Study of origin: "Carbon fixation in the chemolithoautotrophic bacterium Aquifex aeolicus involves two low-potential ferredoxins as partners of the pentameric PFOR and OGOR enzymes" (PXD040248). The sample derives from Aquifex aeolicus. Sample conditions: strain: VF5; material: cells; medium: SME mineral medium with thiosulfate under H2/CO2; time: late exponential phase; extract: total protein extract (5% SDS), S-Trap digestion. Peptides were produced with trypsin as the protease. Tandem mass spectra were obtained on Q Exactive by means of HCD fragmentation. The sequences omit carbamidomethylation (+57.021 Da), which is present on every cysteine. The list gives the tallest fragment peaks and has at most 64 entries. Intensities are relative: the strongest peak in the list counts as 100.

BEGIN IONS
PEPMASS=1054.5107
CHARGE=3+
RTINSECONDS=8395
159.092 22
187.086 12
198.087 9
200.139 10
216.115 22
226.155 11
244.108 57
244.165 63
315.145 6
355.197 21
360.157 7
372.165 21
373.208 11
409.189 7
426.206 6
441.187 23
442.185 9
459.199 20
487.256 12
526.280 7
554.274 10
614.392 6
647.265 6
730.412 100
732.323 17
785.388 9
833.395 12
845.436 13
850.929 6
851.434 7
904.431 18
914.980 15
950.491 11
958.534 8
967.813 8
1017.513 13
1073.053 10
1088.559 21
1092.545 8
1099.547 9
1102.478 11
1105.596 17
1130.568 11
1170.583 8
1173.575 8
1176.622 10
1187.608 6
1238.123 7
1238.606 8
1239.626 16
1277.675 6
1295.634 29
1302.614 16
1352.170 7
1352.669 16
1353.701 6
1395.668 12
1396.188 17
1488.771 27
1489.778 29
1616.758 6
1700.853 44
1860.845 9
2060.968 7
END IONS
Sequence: GWQSIN(deam)ESDMLAKPDPNTAFIDPFIEPK
Chance of being right: 55%
Alternative assignments: none found
Marked peaks: y2 (244.17), y3 (373.21), y6 (730.41), y7 (845.44), y8 (958.53), y9 (1105.60), y10 (1176.62), y11 (1277.68), y13 (1488.77), y15 (1700.85), y15 2+ (850.93), y16 2+ (914.98), y17 2+ (950.49), y21 2+ (1173.58), y22 2+ (1238.12), y23 2+ (1295.63), y24 2+ (1352.17), y25 2+ (1395.67), b2 (244.11), b3 (372.17), b4 (459.20), y2-H2O (226.16), y3-H2O (355.20), y9-NH3 (1088.56), b4-H2O (441.19), b5-H2O (554.27), a2 (216.12), int. AK (200.14), int. WQ (315.15), int. DML (360.16), int. PFIE (487.26), imm(W) (159.09), y15 2+ 13C (851.43), y24 2+ 13C (1352.67), y13 13C (1489.78)